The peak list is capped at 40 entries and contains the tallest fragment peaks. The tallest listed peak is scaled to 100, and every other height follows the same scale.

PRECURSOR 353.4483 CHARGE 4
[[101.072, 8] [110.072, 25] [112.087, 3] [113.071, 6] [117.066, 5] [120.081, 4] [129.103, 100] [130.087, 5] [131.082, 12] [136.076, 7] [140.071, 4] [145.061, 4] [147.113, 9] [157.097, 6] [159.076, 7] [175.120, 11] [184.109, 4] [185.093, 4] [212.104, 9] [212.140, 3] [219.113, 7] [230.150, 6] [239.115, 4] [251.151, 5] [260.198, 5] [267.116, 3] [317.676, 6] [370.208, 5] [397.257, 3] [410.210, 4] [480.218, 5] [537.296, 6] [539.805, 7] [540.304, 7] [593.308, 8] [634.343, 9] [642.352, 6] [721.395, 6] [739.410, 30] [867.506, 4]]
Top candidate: ASGVQTKPSGTHLK (near certain)
Molecular formula: C60H103N19O20; Theoretical neutral mass: 1409.7627 Da; Precursor error: +1.0 ppm; Bonds covered: 7 of 13; Taxon: Neurospora crassa; Precursor neutral mass: 1409.764 Da
Peak assignments: Q immonium 101.072 | H immonium 110.072 | y1-H2O+ 129.103 | y1-NH3+ 130.087 | a2+ 131.082 | y1+ 147.113 | b2+ 159.076 | y2+ 260.198 | y7++ 370.208 | y3+ 397.257 | int. PSGTH 480.218 | y10-H2O++ 539.805 | y10-NH3++ 540.304 | int. PSGTHL 593.308 | y6+ 642.352 | y7-H2O+ 721.395 | y7+ 739.410 | y8+ 867.506

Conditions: Taxon: Neurospora crassa. Sample details: strain: FGSC 2489; genotype: wild type; medium: Vogel's salts, pre-grown on 2% sucrose; treatment: D-xylose; dose: 2 mM; time: 2 minute. The proteins were cleaved with trypsin. Instrument of acquisition: Q Exactive.